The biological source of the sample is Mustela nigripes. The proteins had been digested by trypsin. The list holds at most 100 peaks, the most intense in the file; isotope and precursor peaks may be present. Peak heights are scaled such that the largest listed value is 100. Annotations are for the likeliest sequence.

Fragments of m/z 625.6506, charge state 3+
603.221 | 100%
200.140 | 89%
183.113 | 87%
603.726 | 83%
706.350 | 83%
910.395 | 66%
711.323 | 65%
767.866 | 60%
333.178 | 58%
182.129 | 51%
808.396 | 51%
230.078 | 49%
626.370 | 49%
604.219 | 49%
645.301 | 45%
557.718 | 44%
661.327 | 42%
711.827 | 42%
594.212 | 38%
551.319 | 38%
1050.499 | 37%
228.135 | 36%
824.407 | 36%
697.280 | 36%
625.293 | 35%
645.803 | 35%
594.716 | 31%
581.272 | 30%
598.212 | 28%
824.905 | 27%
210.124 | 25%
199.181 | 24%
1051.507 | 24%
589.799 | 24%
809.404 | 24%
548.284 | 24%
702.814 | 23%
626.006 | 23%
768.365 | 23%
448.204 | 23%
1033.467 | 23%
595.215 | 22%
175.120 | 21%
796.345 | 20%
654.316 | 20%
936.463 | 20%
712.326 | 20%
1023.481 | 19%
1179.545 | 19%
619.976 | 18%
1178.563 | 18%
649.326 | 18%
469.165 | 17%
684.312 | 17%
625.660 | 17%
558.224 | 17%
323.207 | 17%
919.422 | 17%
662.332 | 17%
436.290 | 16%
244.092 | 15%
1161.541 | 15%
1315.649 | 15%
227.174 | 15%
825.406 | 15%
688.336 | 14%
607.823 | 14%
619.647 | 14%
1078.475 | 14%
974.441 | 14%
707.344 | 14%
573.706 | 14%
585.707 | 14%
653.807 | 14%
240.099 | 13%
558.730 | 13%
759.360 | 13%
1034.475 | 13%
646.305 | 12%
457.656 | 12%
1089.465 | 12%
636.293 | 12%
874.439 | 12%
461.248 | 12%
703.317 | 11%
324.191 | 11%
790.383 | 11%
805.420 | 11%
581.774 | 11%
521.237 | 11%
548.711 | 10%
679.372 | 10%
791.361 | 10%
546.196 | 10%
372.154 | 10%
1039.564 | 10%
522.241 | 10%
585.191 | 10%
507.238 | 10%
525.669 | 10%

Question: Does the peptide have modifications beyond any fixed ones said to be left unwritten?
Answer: Yes, the peptide has deamidation on N13.

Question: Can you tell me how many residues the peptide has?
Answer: Peptide length = 16 residues.

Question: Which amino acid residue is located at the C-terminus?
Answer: Lysine, i.e. K.

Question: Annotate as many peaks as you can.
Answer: {"333.178": "y3+ +GEK", "448.204": "y4+ +N(+0.98)", "661.327": "y6+ +GR", "808.396": "y7+ +F", "936.463": "y8+ +Q", "1050.499": "y9+ +N", "1178.563": "y10+ +Q", "653.807": "y11++ +Q", "711.323": "y12++ +D", "767.866": "y13++ +L", "824.407": "y14++ +L", "228.135": "b2+ +QV", "790.383": "y7-H2O+", "791.361": "y7-NH3+", "919.422": "y8-NH3+", "1033.467": "y9-NH3+", "1161.541": "y10-NH3+", "581.272": "y10-NH3++", "645.301": "y11-NH3++", "702.814": "y12-NH3++", "759.360": "y13-NH3++", "210.124": "b2-H2O+", "323.207": "b3-H2O+", "324.191": "b3-NH3+", "436.290": "b4-H2O+", "551.319": "b5-H2O+", "679.372": "b6-H2O+", "200.140": "a2+", "619.647": "p-H2O+++", "619.976": "p-NH3+++", "199.181": "internal-LL-CO", "227.174": "internal-LL", "244.092": "internal-DQ", "372.154": "internal-DQQ", "581.774": "y10-NH3++ isotope", "645.803": "y11-NH3++ isotope", "646.305": "y11-NH3++ 2nd isotope", "662.332": "y6+ isotope", "703.317": "y12-NH3++ isotope", "711.827": "y12++ isotope", "712.326": "y12++ 2nd isotope", "768.365": "y13++ isotope", "809.404": "y7+ isotope", "824.905": "y14++ isotope", "825.406": "y14++ 2nd isotope", "1034.475": "y9-NH3+ isotope", "1051.507": "y9+ isotope"}

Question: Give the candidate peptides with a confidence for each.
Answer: QVLLDQQNQFGRN(+0.98)GEK
Chance of being right: 98%